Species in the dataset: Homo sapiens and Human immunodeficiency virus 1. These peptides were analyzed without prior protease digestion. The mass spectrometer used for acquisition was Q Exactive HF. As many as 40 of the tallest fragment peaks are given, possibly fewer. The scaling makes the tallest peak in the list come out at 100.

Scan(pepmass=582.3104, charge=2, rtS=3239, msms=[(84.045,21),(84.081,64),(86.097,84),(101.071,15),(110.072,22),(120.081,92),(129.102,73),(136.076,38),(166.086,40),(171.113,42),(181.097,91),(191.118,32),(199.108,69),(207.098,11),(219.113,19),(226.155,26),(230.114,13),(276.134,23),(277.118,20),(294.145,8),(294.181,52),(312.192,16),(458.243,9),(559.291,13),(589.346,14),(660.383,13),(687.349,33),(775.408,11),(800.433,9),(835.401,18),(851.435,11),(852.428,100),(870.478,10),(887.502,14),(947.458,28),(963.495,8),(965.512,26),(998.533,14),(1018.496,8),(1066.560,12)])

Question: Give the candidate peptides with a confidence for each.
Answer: {"PTLPKTMTQF": "99%"}

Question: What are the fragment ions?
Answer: {"166.086": "y1", "294.145": "y2", "852.428": "y7", "965.512": "y8", "1066.560": "y9", "199.108": "b2", "312.192": "b3", "870.478": "b8", "998.533": "b9", "277.118": "y2-NH3", "835.401": "y7-NH3", "181.097": "b2-H2O", "294.181": "b3-H2O", "171.113": "a2", "226.155": "internal-PK", "230.114": "internal-TQ", "458.243": "internal-PKTM", "559.291": "internal-PKTMT", "687.349": "internal-PKTMTQ", "84.045": "immonium Q-NH3", "84.081": "immonium K-NH3", "86.097": "immonium L/I", "101.071": "immonium Q", "120.081": "immonium F"}
Likely also present: FAGDDAPRAVF, charge 2, m/z 583.29; its peaks: b2 219.113, b3 276.134, y5 589.346, y6 660.383, y7 775.408, y9 947.458, y10 1018.496